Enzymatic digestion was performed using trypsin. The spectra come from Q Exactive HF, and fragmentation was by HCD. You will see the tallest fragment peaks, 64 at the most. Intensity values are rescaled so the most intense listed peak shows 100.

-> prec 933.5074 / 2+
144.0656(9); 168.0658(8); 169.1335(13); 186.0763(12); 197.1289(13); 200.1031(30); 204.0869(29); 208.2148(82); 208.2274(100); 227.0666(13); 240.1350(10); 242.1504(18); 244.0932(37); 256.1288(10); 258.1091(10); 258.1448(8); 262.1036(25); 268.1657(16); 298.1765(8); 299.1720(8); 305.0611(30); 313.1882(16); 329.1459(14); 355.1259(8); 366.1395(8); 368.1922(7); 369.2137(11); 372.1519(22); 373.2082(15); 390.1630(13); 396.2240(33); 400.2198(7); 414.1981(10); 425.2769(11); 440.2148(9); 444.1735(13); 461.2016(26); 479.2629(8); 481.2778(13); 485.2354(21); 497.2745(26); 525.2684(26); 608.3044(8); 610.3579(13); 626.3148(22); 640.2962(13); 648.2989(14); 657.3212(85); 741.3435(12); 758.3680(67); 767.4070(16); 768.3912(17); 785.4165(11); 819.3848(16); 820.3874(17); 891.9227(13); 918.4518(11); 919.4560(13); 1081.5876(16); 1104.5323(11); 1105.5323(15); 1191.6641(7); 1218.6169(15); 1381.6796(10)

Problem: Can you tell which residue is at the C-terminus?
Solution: N, that is, asparagine.

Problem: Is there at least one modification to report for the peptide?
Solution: No, nothing to report.

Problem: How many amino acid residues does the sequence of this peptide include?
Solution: Peptide length = 18 residues.

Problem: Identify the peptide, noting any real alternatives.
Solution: IQASVATNPIITPVAQEN - very strong, 99%

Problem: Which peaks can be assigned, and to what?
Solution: ASV-H2O internal at 240.1350, b2 at 242.1504, y2-H2O at 244.0932, ASV internal at 258.1448, y2 at 262.1036, PVA internal at 268.1657, TPV internal at 298.1765, VAQ internal at 299.1720, b3 at 313.1882, AQE internal at 329.1459, TPVA internal at 369.2137, y3-H2O at 372.1519, y3 at 390.1630, PVAQ internal at 396.2240, b4 at 400.2198, PIIT internal at 425.2769, y4-NH3 at 444.1735, y4 at 461.2016, b5-H2O at 481.2778, PVAQE internal at 525.2684, y6-NH3 at 640.2962, y6 at 657.3212, y7-NH3 at 741.3435, y7 at 758.3680, b8-H2O at 767.4070, b8-NH3 at 768.3912, b8 at 785.4165, y10 at 1081.5876

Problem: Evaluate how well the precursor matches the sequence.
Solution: Theory gives m/z 933.5020; the error is then +5.8 ppm.

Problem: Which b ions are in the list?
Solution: b2, b3, b4 and b8.

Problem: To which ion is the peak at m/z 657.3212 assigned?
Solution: The m/z 657.3212 peak is y6, meaning the last 6 residues (PVAQEN), charge 1+.

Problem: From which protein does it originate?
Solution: Apolipoprotein E (Apoe, P08226), residues 293 to 310.